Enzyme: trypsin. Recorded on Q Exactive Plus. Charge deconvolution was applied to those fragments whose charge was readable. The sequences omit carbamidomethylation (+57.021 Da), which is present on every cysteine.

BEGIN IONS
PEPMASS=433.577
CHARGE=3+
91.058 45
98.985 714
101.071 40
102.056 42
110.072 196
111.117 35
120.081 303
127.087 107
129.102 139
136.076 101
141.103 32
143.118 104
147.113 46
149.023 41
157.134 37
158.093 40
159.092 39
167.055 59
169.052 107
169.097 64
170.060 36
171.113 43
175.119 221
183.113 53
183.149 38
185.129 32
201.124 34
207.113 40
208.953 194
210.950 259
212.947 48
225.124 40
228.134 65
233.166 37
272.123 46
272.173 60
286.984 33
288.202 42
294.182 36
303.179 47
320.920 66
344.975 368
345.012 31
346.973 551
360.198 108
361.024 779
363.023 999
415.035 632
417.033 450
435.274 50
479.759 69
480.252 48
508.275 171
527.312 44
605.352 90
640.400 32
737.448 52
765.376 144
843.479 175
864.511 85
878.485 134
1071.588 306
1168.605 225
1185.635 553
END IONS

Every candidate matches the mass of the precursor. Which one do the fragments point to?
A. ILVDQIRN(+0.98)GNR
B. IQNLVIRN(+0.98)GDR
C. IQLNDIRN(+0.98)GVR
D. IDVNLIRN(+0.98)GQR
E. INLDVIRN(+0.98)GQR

E

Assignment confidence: 0.95
What each peak is:
- 175.119: y1
- 303.179: y2
- 360.198: y3
- 843.479: y7
- 479.759: y8^2
- 1071.588: y9
- 1185.635: y10
- 228.134: b2
- 158.093: y1-NH3
- 1168.605: y10-NH3
- 101.071: Imm-Q